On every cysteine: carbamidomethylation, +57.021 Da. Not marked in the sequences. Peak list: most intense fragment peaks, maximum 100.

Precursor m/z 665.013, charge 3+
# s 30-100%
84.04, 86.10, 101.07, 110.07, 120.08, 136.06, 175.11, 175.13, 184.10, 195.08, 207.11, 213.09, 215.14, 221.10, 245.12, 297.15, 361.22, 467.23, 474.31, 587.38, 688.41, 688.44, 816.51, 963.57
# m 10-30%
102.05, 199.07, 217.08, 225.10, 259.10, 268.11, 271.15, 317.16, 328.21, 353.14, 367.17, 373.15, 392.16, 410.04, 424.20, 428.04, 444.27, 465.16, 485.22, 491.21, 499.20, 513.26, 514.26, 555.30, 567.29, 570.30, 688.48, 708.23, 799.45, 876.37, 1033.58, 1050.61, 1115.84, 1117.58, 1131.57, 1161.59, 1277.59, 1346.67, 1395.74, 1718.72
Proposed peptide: PAQSTISEESFQTLLVSR
ID confidence: 0.99
PTMs: none
Chemical formula: C86H141N23O31
Monoisotopic mass: 1992.0164 Da
Share of listed intensity explained: 40%
Backbone bonds with an ion: 9 of 17
Precursor neutral mass: 1992.017 Da
Order not shown by the fragments: P1-Q3, S4-I6, S7-E9, V16-R18
Assignments: 297.15 -> b3, 120.08 -> imm. F, 84.04 -> imm. E-H2O, 587.38 -> y5, 688.44 -> y6, 816.51 -> y7, 963.57 -> y8, 86.10 -> imm. L/I, 101.07 -> imm. Q, 467.23 -> b5-H2O, 361.22 -> y3, 245.12 -> y2-NH3, 474.31 -> y4, 1050.61 -> y9, 367.17 -> b4-NH3, 1033.58 -> y9-NH3, 1395.74 -> y12

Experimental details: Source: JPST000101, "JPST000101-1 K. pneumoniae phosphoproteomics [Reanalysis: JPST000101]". Sample: Klebsiella pneumoniae. Sample conditions: extract: phosphopeptide enrichment. Protein digestion was performed with trypsin. The data come from TripleTOF 5600.